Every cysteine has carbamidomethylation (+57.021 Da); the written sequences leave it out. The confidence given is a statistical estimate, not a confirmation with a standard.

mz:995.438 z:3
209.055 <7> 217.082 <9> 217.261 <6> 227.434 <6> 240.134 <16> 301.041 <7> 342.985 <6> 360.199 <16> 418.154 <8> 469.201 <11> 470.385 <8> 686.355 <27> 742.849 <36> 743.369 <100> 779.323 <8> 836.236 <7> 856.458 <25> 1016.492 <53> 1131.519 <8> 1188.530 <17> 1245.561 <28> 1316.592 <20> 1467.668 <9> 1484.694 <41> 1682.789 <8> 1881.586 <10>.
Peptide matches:
* SEGGSPGDTGPTCTPVPAAGGN[+0.9840]CLGPTQGGAR | strong, 90%
Mods: deamidation on N22; Calculated mass: 2983.3036 Da; Matched intensity: 85%; Cleavages seen: 12 of 31; Organism: Nitrospira moscoviensis; Stretches of unproven order: S1-E2, G3-S5, P6-V16, P17-A18, P26-Q28, G29-R32
Peak identities: {"b2": 217.08, "internal PAA": 240.13, "y4": 360.20, "b5": 418.15, "internal PAAGGN[+0.9840]": 469.20, "y7": 686.36, "y16++": 742.85, "y8": 743.37, "y9": 856.46, "y10": 1016.49, "y11": 1131.52, "y12": 1188.53, "y13": 1245.56, "y14": 1316.59, "y16-NH3": 1467.67, "y16": 1484.69}

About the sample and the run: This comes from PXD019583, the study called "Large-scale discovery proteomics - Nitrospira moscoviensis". The sample originates from Nitrospira moscoviensis. Recorded for this sample: run type: fraction series; strain: M-1; genome: NZ_CP011801.1; material: cells; medium: NOB mineral salts medium with nitrite; setting: membrane bioreactor, steady state; extract: soluble protein fraction, high pH reversed-phase fractionated; fraction: high pH fraction 8. The digesting enzyme was trypsin. The mass spectrometer used for acquisition was Q Exactive.